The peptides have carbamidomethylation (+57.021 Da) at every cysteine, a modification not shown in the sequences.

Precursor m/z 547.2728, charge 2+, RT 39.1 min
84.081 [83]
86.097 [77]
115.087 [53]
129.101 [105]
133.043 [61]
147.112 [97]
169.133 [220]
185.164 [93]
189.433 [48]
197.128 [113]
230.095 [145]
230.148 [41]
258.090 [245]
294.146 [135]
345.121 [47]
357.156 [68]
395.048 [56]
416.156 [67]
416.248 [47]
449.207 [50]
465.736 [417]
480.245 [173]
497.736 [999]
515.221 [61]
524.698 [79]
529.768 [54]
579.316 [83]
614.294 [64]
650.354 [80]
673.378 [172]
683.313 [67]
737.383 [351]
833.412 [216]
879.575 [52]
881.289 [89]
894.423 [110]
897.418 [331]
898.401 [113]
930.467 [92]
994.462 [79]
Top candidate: VPCSAVSVM(ox)K
Probability correct: 99%
Modifications: oxidation on M9
Elemental formula: C45H80N12O15S2
Error: +0.3 ppm
Share of listed intensity explained: 82%
Order not fixed by the main ion series: S7-V8
Fragment matches: y1 at 147.11, y2 at 294.15, y4 at 480.25, y5 at 579.32, y6 at 650.35, y7 at 737.38, y8 at 897.42, y8²⁺ at 449.21, y9 at 994.46, y9²⁺ at 497.74, b2 at 197.13, b3 at 357.16, b5 at 515.22, b6 at 614.29, y1-H2O at 129.10, y2-CH4SO at 230.15, y4-CH4SO at 416.25, y8-CH4SO at 833.41, y9-CH4SO at 930.47, y9-CH4SO²⁺ at 465.74, b7-H2O at 683.31, a2 at 169.13, internal-PC-CO at 230.10, internal-PC at 258.09, internal-PCS at 345.12, internal-PCSA at 416.16, imm(K-NH3) at 84.08, imm(C(cam)) at 133.04

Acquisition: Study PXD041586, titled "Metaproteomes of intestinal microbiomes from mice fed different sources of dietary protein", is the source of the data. Sample conditions: strain: C57BL/6J; material: feces; treatment: 20% casein protein diet. Protease: trypsin. Instrument and fragmentation method: Q Exactive HF, HCD.